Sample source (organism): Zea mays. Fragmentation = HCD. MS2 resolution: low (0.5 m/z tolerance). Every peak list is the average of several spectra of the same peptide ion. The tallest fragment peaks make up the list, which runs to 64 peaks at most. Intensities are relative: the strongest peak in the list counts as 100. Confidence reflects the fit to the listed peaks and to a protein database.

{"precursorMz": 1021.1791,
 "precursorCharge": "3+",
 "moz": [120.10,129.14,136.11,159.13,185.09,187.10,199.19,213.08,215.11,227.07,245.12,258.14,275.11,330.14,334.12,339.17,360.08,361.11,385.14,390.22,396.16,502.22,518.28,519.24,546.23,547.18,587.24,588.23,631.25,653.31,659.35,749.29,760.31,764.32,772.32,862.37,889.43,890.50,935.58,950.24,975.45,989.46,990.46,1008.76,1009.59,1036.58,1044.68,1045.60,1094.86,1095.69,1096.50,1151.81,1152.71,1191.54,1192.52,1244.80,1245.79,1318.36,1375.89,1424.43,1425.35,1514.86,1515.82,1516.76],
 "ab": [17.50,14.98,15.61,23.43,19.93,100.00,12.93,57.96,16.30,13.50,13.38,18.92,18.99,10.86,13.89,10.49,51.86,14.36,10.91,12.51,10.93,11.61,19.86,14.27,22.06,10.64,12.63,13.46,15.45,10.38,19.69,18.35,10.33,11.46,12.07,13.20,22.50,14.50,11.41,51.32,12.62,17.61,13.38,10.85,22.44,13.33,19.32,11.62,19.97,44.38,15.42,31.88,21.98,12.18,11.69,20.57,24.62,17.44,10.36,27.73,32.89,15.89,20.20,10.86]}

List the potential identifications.
TIPDFWLTAFMSHPLLSELLTEEDQK (almost certain, 99%)

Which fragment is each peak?
a2: 187.10
y24+++: 950.24
y20++: 1151.81
y24++: 1424.43
Imm-W: 159.13
y21++: 1244.80
y19++: 1094.86
y18++: 1044.68
y2: 275.11
y2-NH3: 258.14
y6: 749.29
Imm-F: 120.10
y22++: 1318.36
b2: 215.11
y13: 1514.86
y5-NH3: 631.25
y1-H2O: 129.14
y7: 862.37
y8: 975.45
y3: 390.22
y10: 1191.54
y4-NH3: 502.22
y16++: 935.58
y23++: 1375.89
b6: 760.31

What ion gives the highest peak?
The ion a2 gives the peak at m/z 187.10; it corresponds to the first 2 residues (TI), charge 1+, minus CO.

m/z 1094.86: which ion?
The ion observed at m/z 1094.86 is y19++. It represents the last 19 residues (TAFMSHPLLSELLTEEDQK), charge 2+.

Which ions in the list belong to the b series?
b2 and b6.